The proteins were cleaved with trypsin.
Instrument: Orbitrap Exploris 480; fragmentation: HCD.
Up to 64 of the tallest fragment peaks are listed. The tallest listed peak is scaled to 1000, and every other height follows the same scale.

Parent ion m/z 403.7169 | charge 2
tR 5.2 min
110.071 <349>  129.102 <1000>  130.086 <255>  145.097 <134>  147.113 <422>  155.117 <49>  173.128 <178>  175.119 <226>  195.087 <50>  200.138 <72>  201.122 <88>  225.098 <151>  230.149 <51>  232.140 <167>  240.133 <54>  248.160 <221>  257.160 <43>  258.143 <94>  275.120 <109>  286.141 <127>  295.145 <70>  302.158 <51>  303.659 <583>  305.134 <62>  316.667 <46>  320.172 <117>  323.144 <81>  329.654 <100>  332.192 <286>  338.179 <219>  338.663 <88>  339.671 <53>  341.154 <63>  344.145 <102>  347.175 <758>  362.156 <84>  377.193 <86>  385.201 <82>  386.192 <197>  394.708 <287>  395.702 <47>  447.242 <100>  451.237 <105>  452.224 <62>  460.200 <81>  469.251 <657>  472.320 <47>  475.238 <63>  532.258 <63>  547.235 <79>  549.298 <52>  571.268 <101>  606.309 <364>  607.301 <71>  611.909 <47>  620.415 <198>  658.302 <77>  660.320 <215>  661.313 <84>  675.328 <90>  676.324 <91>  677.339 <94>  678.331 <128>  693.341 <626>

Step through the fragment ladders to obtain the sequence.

Precursor (2+) at m/z 403.7169: neutral mass 805.419 Da.

Reading from the C-terminal end, the y series starts at water plus a proton (19.018):
y1 147.113: +128.095 = K
y3 332.192: +185.079 = possibly A + N, or G + Q (order not shown)
y4 469.251: +137.059 = H
y5 606.309: +137.058 = H
y6 693.341: +87.032 = S
Final y -> MH+: 113.09 = L/I

Take a proton (1.007) as the start and read the b series from the N-terminus:
b2 201.122: +200.115 = possibly L/I + S, or T + V (order not shown)
b3 338.179: +137.057 = H
b4 475.238: +137.059 = H
b5 532.258: +57.020 = G
b6 660.320: +128.062 = Q
Remainder from the last b ion to MH+ minus water: 128.10 = K

matched_peptide = LSHHGQK; calculated_mass = 805.419 Da. The steps do not tell L from I, so the letters chosen there are not shown by the ladders.

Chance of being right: 99%
Matched peaks:
m/z 110.071: imm(H)
m/z 129.102: y1-H2O
m/z 130.086: y1-NH3
m/z 147.113: y1
m/z 173.128: a2
m/z 195.087: internal-HG
m/z 201.122: b2
m/z 225.098: internal-SH
m/z 257.160: y2-H2O
m/z 258.143: y2-NH3
m/z 295.145: y5-NH3^2
m/z 303.659: y5^2
m/z 320.172: b3-H2O
m/z 323.144: internal-HGQ
m/z 332.192: y3
m/z 338.179: b3
m/z 338.663: y6-NH3^2
m/z 344.145: internal-SHH-H2O
m/z 347.175: y6^2
m/z 362.156: internal-SHH
m/z 394.708: prec-H2O^2
m/z 447.242: a4
m/z 451.237: y4-H2O
m/z 452.224: y4-NH3
m/z 460.200: internal-HHGQ
m/z 469.251: y4
m/z 475.238: b4
m/z 532.258: b5
m/z 606.309: y5
m/z 660.320: b6
m/z 675.328: y6-H2O
m/z 693.341: y6